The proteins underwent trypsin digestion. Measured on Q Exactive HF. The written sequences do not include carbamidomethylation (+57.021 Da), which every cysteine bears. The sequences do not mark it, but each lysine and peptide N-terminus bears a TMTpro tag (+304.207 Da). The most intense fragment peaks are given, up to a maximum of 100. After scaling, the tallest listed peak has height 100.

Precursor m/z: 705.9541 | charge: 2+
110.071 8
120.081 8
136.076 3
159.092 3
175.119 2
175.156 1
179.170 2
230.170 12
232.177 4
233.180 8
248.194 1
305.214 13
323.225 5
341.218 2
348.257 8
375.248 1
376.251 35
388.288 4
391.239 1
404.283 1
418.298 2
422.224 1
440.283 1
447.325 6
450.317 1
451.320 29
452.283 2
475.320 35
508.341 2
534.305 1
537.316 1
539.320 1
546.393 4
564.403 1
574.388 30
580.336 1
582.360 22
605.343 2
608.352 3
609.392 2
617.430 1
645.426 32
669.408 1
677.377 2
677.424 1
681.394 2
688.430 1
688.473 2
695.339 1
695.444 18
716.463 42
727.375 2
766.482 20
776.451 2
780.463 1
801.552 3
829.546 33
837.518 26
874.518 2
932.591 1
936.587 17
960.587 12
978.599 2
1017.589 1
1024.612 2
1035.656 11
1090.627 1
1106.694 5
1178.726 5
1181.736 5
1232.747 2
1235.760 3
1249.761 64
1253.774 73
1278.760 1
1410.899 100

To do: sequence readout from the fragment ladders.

The 2+ precursor at m/z 705.9541 corresponds to a neutral mass of 1409.894 Da.

y ladder from the C-terminus, baseline water + proton = 19.018:
y1 451.320: +432.302 = K(+304.21)
y2 582.360: +131.040 = M
y3 695.444: +113.084 = L/I
y4 766.482: +71.038 = A
y5 837.518: +71.036 = A
y6 936.587: +99.069 = V
y7 1035.656: +99.069 = V
From the last y ion to the intact peptide (MH+): 375.24 = A with the terminal +304.21

The b ladder begins at 1.007 (a proton) and is read from the N-terminus:
b1 376.251: +375.244 = A with the terminal +304.21
b2 475.320: +99.069 = V
b3 574.388: +99.068 = V
b4 645.426: +71.038 = A
b5 716.463: +71.037 = A
b6 829.546: +113.083 = L/I
b7 960.587: +131.041 = M
Taking water and the last b ion from MH+ leaves 432.30 = K(+304.21)

The matching peptide is AVVAALMK; 1409.893 Da is its calculated mass. The masses do not tell L from I, so that choice is not read from the ladders.

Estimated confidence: 0.99
Peak identities: 305.214 [intact tag] | 341.218 [int(VVAA)] | 348.257 [a1] | 376.251 [b1] | 447.325 [a2] | 451.320 [y1] | 475.320 [b2] | 546.393 [a3] | 574.388 [b3] | 582.360 [y2] | 617.430 [a4] | 645.426 [b4] | 695.444 [y3] | 716.463 [b5] | 766.482 [y4] | 801.552 [a6] | 829.546 [b6] | 837.518 [y5] | 932.591 [a7] | 936.587 [y6] | 960.587 [b7] | 1035.656 [y7] | 1410.899 [prec]